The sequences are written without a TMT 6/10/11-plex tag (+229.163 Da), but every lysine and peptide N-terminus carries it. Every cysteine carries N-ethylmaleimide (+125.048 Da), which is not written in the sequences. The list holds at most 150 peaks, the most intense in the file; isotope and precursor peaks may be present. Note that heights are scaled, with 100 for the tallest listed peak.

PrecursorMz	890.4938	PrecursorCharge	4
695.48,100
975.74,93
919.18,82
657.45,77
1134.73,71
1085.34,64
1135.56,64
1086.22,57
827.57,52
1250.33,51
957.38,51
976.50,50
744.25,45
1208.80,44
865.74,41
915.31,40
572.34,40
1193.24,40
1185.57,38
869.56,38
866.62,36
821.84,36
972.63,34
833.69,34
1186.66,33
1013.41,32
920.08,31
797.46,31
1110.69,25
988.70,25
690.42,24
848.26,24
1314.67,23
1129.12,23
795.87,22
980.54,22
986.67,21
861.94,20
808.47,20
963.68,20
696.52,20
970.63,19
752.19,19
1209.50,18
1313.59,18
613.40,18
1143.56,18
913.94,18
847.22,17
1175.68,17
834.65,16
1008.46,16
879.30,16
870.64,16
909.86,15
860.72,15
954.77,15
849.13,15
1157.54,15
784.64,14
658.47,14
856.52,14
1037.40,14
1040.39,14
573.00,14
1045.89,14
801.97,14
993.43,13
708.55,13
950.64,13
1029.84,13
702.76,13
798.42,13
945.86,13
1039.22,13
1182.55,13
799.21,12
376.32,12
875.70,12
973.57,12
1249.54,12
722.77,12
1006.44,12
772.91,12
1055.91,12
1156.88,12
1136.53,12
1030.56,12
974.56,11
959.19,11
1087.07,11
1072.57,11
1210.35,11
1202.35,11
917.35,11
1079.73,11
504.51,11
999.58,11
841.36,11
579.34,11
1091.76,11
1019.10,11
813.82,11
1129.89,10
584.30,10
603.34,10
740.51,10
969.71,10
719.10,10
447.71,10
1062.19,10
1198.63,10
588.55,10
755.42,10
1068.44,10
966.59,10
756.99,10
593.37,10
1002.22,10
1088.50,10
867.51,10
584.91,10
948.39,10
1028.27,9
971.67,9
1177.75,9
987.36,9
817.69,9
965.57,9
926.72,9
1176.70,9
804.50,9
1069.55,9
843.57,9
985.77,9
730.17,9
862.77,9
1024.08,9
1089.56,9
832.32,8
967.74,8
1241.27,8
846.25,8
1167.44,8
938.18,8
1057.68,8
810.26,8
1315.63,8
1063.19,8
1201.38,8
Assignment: not identified

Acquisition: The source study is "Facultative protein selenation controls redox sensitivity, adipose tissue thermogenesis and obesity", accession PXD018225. Sample from Mus musculus. Cleavage enzyme: trypsin. Recorded with CID fragmentation (instrument: LTQ Orbitrap Velos). Expect fragment mass errors of up to 0.5 m/z.